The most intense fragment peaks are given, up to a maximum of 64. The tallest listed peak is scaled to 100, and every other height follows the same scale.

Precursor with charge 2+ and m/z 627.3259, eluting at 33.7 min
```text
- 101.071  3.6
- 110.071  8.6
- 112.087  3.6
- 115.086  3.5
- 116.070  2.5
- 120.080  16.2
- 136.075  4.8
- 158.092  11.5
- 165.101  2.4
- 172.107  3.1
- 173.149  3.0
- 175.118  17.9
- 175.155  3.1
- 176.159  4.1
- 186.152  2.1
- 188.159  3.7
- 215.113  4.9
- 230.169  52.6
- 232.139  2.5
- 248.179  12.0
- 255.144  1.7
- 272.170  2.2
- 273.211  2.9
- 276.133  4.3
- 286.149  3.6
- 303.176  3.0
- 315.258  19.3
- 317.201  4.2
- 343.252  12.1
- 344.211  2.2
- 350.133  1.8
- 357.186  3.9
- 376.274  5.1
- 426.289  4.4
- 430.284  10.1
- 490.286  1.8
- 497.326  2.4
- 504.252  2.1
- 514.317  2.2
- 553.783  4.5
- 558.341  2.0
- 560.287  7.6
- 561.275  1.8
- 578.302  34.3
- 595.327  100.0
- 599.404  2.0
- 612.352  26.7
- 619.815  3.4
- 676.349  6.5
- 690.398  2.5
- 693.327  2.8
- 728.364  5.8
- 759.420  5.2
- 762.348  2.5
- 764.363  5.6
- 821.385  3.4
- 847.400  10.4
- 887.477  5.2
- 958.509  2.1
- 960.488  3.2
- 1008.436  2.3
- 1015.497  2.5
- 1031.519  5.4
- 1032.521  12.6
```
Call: (+229.16)-LM(+15.99)ADFQAGR
How sure: 0.99
Could also be: none
PTMs: a TMT 6/10/11-plex tag on the N-terminus and oxidation on M2 | Elemental formula: C51[13C]4H89N14[15N]O16S | Share of listed intensity explained: 70% | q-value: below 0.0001 | Neutral mass: 1252.637 Da
Peak identities: 101.071 is imm Q, 112.087 is imm R-NH3, 120.080 is imm F, 158.092 is y1-NH3, 175.118 is y1, 215.113 is y2-NH3, 230.169 is whole tag, 232.139 is y2, 286.149 is y3-NH3, 303.176 is y3, 315.258 is a1, 343.252 is b1, 426.289 is b2-CH4SO, 490.286 is b2, 497.326 is b3-CH4SO, 561.275 is y5-NH3, 578.302 is y5, 595.327 is p-CH4SO^2+, 612.352 is b4-CH4SO, 676.349 is b4, 693.327 is y6, 759.420 is b5-CH4SO, 764.363 is y7, 847.400 is y8-CH4SO, 887.477 is b6-CH4SO, 958.509 is b7-CH4SO

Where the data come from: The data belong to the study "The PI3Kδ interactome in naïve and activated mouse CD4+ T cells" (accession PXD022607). Sample source (organism): Mus musculus. Sample details: material: CD4+ T cell blasts; extract: streptavidin affinity purification; mixed: p110δ-AviTag vs control pull-down, unstimulated vs TCR-stimulated. Proteins were subjected to digestion with trypsin. How were the spectra acquired? On Q Exactive Plus, using HCD.